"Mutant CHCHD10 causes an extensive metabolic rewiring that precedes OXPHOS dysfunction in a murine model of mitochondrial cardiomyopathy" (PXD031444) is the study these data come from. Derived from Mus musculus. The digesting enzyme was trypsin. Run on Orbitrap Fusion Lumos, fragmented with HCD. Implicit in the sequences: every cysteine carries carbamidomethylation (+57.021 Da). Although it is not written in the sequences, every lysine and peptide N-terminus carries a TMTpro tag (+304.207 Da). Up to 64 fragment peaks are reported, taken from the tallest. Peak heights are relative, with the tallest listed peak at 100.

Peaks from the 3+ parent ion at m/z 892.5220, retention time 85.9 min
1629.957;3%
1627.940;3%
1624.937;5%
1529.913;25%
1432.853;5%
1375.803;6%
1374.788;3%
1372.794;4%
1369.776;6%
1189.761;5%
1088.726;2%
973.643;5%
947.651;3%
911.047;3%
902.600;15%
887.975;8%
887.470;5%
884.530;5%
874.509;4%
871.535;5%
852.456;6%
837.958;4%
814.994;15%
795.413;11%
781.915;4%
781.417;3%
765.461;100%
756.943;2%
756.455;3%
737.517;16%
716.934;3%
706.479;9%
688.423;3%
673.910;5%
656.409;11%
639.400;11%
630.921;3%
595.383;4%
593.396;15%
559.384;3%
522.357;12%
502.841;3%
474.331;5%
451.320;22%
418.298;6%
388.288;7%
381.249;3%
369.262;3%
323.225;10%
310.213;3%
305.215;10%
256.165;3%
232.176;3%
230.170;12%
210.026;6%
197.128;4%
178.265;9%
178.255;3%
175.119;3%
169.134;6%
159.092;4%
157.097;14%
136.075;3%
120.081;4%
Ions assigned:
451.320 y1 +K
418.298 b1 +L
947.651 b3 +KP
474.331 b3^2
522.357 b4-17^2
120.081 immonium F
159.092 immonium W
305.215 tag ion
Candidates: {"LKPLAQ(+0.98)IGSTSDAFWK": "35%"}
Neutral mass: 2674.544 Da